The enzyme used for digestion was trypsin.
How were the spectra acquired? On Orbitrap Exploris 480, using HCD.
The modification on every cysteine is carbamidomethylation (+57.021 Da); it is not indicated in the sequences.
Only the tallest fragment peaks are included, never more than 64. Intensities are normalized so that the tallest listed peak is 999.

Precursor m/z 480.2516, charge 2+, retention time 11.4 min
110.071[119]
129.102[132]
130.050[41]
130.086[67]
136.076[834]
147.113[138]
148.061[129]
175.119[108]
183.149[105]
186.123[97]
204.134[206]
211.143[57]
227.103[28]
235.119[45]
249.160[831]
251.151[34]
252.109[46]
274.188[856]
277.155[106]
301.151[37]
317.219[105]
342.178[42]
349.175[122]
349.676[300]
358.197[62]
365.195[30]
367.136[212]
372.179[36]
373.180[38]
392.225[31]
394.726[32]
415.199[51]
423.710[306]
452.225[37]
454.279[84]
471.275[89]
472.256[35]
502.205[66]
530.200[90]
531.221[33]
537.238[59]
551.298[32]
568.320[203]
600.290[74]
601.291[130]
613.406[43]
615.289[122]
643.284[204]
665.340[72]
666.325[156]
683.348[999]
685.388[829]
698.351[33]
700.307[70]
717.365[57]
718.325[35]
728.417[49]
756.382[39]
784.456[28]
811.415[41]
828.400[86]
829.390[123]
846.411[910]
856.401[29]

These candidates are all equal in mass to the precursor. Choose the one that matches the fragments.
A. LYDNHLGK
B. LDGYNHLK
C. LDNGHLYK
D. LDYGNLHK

Answer A: LYDNHLGK.

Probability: 99%
Assigned peaks: 110.07 -> imm H, 129.10 -> y_1-H2O, 130.09 -> y_1-NH3, 136.08 -> imm Y, 147.11 -> y_1, 186.12 -> y_2-H2O, 204.13 -> y_2, 249.16 -> a_2, 251.15 -> int HL, 252.11 -> int NH, 277.16 -> b_2, 317.22 -> y_3, 342.18 -> y_6²⁺, 365.20 -> int NHL, 367.14 -> int DNH, 415.20 -> y_7-NH3²⁺, 423.71 -> y_7²⁺, 454.28 -> y_4, 530.20 -> int YDNH, 551.30 -> y_5-NH3, 568.32 -> y_5, 615.29 -> a_5, 643.28 -> b_5, 665.34 -> y_6-H2O, 666.33 -> y_6-NH3, 683.35 -> y_6, 828.40 -> y_7-H2O, 829.39 -> y_7-NH3, 846.41 -> y_7